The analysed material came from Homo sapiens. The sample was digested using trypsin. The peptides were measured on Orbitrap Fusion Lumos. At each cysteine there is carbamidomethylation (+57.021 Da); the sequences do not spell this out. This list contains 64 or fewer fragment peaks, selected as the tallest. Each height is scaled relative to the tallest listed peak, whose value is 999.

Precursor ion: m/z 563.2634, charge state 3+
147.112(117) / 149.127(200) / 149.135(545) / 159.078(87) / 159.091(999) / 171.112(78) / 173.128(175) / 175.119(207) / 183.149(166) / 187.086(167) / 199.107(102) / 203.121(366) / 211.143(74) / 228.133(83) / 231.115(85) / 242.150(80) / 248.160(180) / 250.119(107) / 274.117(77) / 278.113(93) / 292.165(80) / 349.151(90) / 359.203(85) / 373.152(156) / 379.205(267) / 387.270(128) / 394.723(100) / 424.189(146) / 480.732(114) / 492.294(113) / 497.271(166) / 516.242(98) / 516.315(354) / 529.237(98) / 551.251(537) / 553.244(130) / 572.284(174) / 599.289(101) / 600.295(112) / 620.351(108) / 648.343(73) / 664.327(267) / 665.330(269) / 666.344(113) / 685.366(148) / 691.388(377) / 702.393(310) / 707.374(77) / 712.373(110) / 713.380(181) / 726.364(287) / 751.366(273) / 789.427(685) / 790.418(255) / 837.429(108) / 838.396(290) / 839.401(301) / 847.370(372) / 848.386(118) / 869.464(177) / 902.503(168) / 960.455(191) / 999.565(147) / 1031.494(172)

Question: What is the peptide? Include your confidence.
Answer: YKWDAWSSLGDMTK [almost certain]

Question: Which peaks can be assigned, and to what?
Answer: y1 = 147.112 | y2 = 248.160 | y3 = 379.205 | y5 = 551.251 | y6 = 664.327 | y7 = 751.366 | y8 = 838.396 | b2 = 292.165 | b3-17^2 = 231.115 | internal WDA = 373.152 | immonium W = 159.091 | y8 M+1 = 839.401

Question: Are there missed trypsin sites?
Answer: Missed cleavages: 1; C-terminal to K2.